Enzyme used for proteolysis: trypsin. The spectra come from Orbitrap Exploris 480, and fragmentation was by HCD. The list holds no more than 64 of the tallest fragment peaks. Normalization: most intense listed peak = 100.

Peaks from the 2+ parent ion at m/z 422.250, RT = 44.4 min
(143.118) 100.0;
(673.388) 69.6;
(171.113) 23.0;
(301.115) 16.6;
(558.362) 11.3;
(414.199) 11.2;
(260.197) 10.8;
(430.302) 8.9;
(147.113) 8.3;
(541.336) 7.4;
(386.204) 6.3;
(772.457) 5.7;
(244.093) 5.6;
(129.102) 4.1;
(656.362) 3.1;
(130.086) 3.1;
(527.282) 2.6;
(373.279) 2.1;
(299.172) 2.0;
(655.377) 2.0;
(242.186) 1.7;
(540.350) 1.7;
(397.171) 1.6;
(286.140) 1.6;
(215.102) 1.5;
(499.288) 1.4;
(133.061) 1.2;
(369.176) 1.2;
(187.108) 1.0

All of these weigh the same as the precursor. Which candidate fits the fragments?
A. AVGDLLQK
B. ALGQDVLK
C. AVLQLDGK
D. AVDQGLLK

D, that is, AVDQGLLK. Matched ions (b and y): 4 for A, 3 for B, 4 for C and 10 for D.

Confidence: 99%
Marked peaks: 129.102 -> y1-H2O+; 130.086 -> y1-NH3+; 143.118 -> a2+; 147.113 -> y1+; 171.113 -> b2+; 187.108 -> int(VD-CO); 215.102 -> int(VD); 242.186 -> y2-H2O+; 244.093 -> int(DQ); 260.197 -> y2+; 286.140 -> b3+; 299.172 -> int(QGL); 301.115 -> int(DQG); 373.279 -> y3+; 386.204 -> a4+; 397.171 -> b4-NH3+; 414.199 -> b4+; 430.302 -> y4+; 541.336 -> y5-NH3+; 558.362 -> y5+; 655.377 -> y6-H2O+; 656.362 -> y6-NH3+; 673.388 -> y6+; 772.457 -> y7+